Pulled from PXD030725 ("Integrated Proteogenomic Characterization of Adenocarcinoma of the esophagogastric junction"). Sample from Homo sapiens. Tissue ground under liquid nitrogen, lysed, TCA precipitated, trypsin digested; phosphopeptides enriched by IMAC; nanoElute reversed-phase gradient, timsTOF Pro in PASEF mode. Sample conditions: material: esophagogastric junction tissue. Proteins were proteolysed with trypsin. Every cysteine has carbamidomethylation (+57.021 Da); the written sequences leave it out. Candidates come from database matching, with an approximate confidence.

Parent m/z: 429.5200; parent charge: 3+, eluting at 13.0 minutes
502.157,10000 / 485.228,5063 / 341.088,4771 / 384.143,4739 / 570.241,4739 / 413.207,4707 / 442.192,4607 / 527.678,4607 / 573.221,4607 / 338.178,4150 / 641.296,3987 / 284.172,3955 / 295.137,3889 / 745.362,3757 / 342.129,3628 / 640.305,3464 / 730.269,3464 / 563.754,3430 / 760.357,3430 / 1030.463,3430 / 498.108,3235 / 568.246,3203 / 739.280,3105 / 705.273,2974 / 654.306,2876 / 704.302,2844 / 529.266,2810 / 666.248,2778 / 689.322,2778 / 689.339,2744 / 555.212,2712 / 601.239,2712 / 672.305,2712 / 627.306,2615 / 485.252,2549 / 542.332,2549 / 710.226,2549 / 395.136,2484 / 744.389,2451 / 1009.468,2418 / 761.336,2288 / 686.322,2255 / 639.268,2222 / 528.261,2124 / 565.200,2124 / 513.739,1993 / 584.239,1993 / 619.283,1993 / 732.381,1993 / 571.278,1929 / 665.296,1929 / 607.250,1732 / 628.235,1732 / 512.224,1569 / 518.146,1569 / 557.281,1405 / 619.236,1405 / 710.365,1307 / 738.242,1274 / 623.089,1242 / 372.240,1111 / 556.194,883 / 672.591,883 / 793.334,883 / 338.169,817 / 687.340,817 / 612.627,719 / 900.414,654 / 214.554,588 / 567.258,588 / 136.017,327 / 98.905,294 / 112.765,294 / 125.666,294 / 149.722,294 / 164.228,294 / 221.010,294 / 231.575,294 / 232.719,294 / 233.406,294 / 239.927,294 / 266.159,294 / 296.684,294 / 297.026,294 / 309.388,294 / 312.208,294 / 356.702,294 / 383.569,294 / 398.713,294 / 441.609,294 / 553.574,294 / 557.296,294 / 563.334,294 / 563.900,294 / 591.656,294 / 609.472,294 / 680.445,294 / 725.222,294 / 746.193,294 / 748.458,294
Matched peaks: 266.159 [y2-H2O] | 284.172 [y2] | 442.192 [y7-NH3^2] | 502.157 [b4] | 557.281 [y4] | 563.754 [y9^2] | 601.239 [b5] | 686.322 [y5] | 730.269 [b6] | 900.414 [y7]
Candidates:
  CPEDVELCHK (prob. 0.90)
Precursor error: -3.8 ppm
Bonds covered: 6 of 9
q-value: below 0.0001
Source protein: Asparaginyl-tRNA synthetase (NARS2, Q96I59)
Taxon: Homo sapiens
Measured neutral mass: 1285.538 Da
Order taken from the database: P2-E3, L7-C8, H9-K10